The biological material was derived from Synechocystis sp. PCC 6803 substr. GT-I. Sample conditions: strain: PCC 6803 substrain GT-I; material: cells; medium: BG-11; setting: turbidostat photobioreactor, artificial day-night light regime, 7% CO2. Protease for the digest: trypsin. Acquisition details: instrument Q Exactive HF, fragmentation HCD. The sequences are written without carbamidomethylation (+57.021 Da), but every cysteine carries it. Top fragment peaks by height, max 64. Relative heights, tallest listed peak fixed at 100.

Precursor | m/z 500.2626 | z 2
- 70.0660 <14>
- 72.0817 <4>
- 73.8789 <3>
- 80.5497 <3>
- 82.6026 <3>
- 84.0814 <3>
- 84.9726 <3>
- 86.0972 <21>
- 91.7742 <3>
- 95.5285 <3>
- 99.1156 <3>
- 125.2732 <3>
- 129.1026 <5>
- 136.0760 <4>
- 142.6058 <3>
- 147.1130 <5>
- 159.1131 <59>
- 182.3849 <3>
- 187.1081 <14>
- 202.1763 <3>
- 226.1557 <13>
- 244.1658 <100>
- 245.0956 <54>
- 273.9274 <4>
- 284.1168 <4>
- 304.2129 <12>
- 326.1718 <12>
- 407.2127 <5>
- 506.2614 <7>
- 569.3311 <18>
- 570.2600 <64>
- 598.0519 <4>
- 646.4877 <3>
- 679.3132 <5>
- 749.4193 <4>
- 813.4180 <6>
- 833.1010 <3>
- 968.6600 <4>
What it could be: {"SVPM[Oxidation]PLDPK": 0.99}
Explained intensity: 83%; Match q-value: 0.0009; Source protein: Ssr2554 protein (ssr2554, P73961); Protein positions: 16-24; Neutral mass: 998.511 Da
Ions assigned:
- 244.1658: y2
- 570.2600: internal PM[Oxidation]PLD
- 159.1131: a2
- 245.0956: internal PM[Oxidation]
- 86.0972: imm(L/I)
- 569.3311: y5
- 70.0660: imm(P)
- 187.1081: b2
- 226.1557: y2-H2O
- 326.1718: internal PLD
- 813.4180: y7
- 147.1130: y1
- 129.1026: y1-H2O
- 407.2127: y7++
- 749.4193: y7-CH4SO
- 72.0817: imm(V)
- 84.0814: imm(K-NH3)